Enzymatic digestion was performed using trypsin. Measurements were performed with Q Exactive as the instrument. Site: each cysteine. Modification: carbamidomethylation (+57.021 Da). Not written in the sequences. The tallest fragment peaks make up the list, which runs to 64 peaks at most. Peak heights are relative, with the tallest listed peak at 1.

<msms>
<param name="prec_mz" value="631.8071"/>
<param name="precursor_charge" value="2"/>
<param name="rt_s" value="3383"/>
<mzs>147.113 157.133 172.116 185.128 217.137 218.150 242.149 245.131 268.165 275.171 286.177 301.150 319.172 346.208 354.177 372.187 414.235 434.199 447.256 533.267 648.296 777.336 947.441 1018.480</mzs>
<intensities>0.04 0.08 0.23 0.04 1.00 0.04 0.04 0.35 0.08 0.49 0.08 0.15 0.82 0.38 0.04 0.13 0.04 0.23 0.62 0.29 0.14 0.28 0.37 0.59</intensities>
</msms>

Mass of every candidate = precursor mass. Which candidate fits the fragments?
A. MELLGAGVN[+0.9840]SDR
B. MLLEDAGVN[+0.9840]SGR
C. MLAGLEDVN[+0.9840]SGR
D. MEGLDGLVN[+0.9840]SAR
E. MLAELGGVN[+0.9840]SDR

C
b and y ion matches: 1 for A, 5 for B, 8 for C, 0 for D and 4 for E.

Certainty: high, 99%
Annotation: LA-CO internal at 157.13 | LA internal at 185.13 | a_2 at 217.14 | LAG internal at 242.15 | b_2 at 245.13 | y_3 at 319.17 | y_4 at 434.20 | y_5 at 533.27 | y_6 at 648.30 | y_7 at 777.34 | y_9 at 947.44 | y_10 at 1018.48